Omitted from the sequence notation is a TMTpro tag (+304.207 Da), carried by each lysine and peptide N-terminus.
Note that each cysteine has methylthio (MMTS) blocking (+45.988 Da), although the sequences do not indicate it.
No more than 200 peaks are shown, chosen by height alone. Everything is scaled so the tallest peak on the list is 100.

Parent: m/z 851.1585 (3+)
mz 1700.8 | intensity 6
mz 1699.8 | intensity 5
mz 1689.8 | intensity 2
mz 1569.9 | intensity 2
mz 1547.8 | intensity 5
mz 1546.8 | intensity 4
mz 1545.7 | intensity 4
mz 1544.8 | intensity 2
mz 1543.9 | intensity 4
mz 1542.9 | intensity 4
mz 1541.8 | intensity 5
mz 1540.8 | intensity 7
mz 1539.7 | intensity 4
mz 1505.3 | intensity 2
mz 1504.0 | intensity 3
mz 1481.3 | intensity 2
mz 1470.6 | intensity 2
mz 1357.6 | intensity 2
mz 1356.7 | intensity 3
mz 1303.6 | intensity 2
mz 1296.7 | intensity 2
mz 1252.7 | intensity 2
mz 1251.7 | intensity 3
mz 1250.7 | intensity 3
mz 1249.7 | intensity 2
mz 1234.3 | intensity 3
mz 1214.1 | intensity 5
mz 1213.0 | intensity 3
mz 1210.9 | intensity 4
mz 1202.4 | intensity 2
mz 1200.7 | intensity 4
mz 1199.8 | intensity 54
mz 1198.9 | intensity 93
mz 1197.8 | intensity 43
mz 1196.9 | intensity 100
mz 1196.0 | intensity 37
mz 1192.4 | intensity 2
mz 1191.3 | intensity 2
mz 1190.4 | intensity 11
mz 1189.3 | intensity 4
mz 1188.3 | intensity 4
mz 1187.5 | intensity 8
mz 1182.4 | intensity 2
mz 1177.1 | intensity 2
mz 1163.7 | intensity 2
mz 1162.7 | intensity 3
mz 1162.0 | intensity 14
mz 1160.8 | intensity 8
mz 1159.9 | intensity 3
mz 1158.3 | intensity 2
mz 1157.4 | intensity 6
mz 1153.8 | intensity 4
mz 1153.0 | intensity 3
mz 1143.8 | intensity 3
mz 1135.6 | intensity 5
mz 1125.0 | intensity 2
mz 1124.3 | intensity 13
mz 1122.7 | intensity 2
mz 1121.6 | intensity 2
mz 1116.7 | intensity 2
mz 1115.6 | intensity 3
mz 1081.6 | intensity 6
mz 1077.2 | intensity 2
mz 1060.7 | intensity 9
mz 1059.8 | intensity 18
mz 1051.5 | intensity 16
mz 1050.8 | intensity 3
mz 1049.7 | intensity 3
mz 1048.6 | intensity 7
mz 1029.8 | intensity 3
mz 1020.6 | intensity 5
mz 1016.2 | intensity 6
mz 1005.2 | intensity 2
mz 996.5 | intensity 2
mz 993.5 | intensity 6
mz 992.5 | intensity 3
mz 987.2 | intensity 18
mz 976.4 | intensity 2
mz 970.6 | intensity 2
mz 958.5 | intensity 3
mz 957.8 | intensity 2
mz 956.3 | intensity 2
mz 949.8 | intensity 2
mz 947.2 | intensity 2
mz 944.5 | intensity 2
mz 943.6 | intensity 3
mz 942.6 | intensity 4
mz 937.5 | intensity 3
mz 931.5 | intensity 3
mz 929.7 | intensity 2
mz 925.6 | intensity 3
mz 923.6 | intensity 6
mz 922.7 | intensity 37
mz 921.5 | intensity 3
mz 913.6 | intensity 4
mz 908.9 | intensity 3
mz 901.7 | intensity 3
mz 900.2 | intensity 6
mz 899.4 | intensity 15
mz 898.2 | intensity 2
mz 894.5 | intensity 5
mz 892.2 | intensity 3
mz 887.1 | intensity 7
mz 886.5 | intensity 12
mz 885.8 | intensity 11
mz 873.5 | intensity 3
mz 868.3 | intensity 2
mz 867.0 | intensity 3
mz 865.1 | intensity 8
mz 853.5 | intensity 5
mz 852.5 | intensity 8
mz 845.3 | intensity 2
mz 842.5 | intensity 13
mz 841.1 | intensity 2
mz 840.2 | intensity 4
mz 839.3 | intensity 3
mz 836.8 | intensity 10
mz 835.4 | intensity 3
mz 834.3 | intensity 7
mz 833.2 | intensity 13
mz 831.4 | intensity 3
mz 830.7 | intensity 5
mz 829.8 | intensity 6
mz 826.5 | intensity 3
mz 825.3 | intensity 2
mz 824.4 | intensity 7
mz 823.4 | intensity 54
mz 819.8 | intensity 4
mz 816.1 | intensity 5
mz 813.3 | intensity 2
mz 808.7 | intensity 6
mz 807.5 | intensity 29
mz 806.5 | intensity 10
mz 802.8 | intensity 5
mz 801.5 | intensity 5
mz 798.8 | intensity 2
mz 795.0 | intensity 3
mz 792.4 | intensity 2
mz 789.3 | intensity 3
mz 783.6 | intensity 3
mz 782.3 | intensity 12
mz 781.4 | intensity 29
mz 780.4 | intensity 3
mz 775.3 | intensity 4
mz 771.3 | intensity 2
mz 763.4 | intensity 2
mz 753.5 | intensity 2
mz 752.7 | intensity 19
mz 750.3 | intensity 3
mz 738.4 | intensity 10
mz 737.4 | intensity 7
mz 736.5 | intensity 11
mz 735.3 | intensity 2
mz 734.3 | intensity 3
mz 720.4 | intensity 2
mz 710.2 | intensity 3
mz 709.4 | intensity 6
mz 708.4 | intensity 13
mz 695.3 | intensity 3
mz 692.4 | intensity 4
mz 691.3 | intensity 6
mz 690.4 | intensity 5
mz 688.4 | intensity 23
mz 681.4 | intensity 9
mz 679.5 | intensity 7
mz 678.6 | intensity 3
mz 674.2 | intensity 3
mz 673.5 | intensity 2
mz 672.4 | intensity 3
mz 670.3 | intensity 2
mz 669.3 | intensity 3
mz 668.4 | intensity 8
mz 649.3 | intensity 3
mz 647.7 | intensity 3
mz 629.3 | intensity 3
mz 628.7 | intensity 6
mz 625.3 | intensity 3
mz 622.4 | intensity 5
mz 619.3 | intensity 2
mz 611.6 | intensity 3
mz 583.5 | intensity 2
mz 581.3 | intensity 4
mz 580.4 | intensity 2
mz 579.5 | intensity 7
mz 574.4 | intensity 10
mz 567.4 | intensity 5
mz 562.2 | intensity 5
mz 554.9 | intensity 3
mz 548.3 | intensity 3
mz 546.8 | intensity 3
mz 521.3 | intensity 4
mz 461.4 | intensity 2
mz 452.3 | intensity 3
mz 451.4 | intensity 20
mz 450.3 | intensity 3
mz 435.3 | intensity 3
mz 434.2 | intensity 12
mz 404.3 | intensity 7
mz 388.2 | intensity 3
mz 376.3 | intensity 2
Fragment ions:
823.4,y4
922.7,b11 2+
781.4,b4
451.4,y1
752.7,y7 2+
987.2,b12 2+
1059.8,y13 2+
1051.5,b13 2+
708.4,y3
782.3,b4 isotope
886.5,y10 2+
434.2,b1
865.1,b10 2+
668.4,b3
579.5,y2
824.4,y4 isotope
1048.6,b7
709.4,y3 isotope
521.3,b2
669.3,b3 isotope
452.3,y1 isotope
1049.7,b7 isotope
435.3,b1 isotope
1296.7,b9
580.4,y2 isotope
Assignment: ESFLAPVFTKDEQK [near certain]
Calculated mass: 2550.4515 Da; Matched intensity: 23%; Bonds covered: 10 of 13; Taxon: Homo sapiens; Observed mass: 2550.454 Da; Residues whose order the peaks leave open: A5-V7, F8-T9

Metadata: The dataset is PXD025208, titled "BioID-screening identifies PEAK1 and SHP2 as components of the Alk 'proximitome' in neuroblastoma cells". Organism of origin: Homo sapiens. The sample was digested using trypsin. Run on Orbitrap Fusion Lumos, fragmented with CID. Low-resolution MS/MS; allow 0.5 m/z on fragment masses.